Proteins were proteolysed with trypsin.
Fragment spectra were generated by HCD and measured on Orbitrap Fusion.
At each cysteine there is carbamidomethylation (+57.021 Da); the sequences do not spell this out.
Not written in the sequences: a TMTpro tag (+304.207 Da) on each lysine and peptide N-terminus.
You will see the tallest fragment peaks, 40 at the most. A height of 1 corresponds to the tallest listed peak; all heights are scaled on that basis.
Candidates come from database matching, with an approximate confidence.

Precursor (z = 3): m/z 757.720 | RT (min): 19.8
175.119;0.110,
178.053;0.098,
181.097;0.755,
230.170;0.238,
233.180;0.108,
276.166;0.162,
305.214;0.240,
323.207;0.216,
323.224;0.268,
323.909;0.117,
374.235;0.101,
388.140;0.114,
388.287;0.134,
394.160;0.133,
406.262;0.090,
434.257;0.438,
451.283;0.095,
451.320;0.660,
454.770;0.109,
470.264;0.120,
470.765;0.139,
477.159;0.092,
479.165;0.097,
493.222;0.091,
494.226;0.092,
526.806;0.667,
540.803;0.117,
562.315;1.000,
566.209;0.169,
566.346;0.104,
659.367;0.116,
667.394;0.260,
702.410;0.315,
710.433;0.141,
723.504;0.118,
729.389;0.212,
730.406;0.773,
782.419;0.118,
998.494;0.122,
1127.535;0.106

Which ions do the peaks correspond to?
451.320 is y1 +K, 566.346 is y2 +D, 667.394 is y3 +T, 782.419 is y4 +D, 998.494 is y6 +SE, 1127.535 is y7 +E, 434.257 is b1 +E, 562.315 is b2 +Q, 659.367 is b3 +P, 730.406 is b4 +A, 406.262 is a1, 702.410 is a4, 305.214 is intact tag

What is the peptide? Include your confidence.
1. EQPAPM(+15.99)GLESEDTDK (0.90)

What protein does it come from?
5'-(N(7)-methylguanosine 5'-triphospho)-[mRNA] hydrolase (Dcp1a, D4AE80), residues 250 to 264; it is shared, with other genes numbering 1.